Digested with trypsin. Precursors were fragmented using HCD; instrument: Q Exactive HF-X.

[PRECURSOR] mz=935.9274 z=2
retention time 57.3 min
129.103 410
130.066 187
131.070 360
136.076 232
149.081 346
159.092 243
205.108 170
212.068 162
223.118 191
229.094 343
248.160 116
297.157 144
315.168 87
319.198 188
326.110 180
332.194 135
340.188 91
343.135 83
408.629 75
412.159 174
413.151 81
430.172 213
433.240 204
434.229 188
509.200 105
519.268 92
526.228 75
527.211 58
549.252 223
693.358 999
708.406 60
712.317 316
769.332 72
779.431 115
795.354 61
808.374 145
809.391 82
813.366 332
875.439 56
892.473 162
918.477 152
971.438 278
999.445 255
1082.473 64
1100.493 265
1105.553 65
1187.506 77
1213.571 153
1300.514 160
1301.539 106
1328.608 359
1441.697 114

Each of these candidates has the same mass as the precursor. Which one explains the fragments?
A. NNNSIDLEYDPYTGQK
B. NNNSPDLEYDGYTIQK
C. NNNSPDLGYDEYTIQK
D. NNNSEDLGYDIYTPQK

NNNSIDLEYDPYTGQK (A).

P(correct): 0.99
Annotation: {"y3": 332.19, "y4": 433.24, "y6": 693.36, "y7": 808.37, "y8": 971.44, "y9": 1100.49, "y10": 1213.57, "y11": 1328.61, "y12": 1441.70, "b2": 229.09, "b3": 343.14, "b4": 430.17, "y1-H2O": 129.10, "y3-NH3": 315.17, "y9-H2O": 1082.47, "y14-NH3++": 813.37, "b2-NH3": 212.07, "b3-NH3": 326.11, "b4-H2O": 412.16, "b5-NH3": 526.23, "immonium Y": 136.08}